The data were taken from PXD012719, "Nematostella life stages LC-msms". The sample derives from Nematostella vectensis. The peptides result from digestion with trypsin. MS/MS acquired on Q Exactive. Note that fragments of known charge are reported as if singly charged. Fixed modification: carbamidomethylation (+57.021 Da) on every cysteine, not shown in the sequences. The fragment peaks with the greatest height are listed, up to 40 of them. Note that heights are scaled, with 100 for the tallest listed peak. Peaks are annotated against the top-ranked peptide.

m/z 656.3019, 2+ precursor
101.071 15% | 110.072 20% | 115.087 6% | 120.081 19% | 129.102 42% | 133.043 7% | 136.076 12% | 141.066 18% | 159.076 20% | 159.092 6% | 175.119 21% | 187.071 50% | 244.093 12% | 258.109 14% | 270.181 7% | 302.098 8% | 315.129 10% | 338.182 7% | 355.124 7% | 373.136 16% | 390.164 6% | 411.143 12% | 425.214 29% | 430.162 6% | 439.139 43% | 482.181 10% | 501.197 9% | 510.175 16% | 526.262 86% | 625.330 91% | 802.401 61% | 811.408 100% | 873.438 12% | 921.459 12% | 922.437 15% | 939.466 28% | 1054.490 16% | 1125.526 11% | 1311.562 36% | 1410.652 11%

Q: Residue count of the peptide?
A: Residue count: 11.

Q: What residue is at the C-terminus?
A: Arginine, R.

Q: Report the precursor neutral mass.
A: 1310.589 Da = 2 × (m/z − 1.00728).

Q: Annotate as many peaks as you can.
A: 101.071 immonium Q | 136.076 immonium Y | 159.076 a(2) | 159.092 immonium W | 175.119 y(1) | 187.071 b(2) | 244.093 int(DQ) | 258.109 b(3) | 302.098 int(DAD) | 315.129 int(ADQ) | 338.182 y(2) | 355.124 b(4)-H2O | 373.136 b(4) | 425.214 y(3) | 501.197 b(5) | 526.262 y(4) | 625.330 y(5) | 811.408 y(6) | 921.459 y(7)-H2O | 922.437 y(7)-NH3 | 939.466 y(7) | 1054.490 y(8) | 1125.526 y(9)

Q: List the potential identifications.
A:
  ADADQWVTSYR 0.99